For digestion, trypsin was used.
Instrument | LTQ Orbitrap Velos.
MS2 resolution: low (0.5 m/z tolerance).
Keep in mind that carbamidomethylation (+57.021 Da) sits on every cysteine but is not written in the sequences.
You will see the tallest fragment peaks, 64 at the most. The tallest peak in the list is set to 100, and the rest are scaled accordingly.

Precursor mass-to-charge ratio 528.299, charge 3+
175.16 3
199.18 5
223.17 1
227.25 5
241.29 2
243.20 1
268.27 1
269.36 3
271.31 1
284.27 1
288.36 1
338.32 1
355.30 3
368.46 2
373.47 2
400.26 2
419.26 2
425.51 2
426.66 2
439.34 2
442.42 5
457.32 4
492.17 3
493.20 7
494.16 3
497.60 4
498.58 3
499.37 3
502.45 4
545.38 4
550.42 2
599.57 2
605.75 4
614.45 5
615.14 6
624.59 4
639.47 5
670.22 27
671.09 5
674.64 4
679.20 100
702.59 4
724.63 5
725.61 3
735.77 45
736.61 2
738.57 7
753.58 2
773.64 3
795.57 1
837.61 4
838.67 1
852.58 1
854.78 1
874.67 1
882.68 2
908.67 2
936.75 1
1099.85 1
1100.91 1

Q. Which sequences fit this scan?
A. ILEQYVVVSNYKK
Posterior probability: 0.99

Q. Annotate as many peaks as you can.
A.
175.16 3 n/a
199.18 5 n/a
223.17 1 n/a
227.25 5 b2
241.29 2 n/a
243.20 1 n/a
268.27 1 n/a
269.36 3 n/a
271.31 1 n/a
284.27 1 n/a
288.36 1 n/a
338.32 1 n/a
355.30 3 n/a
368.46 2 n/a
373.47 2 n/a
400.26 2 n/a
419.26 2 y7^2
425.51 2 n/a
426.66 2 n/a
439.34 2 n/a
442.42 5 n/a
457.32 4 n/a
492.17 3 n/a
493.20 7 n/a
494.16 3 n/a
497.60 4 n/a
498.58 3 n/a
499.37 3 n/a
502.45 4 n/a
545.38 4 n/a
550.42 2 n/a
599.57 2 n/a
605.75 4 n/a
614.45 5 y10^2
615.14 6 n/a
624.59 4 n/a
639.47 5 y5
670.22 27 y11-18^2
671.09 5 n/a
674.64 4 n/a
679.20 100 y11^2
702.59 4 n/a
724.63 5 n/a
725.61 3 n/a
735.77 45 y12^2
736.61 2 n/a
738.57 7 y6
753.58 2 n/a
773.64 3 n/a
795.57 1 n/a
837.61 4 y7
838.67 1 y7 M+1
852.58 1 n/a
854.78 1 n/a
874.67 1 n/a
882.68 2 n/a
908.67 2 n/a
936.75 1 n/a
1099.85 1 n/a
1100.91 1 n/a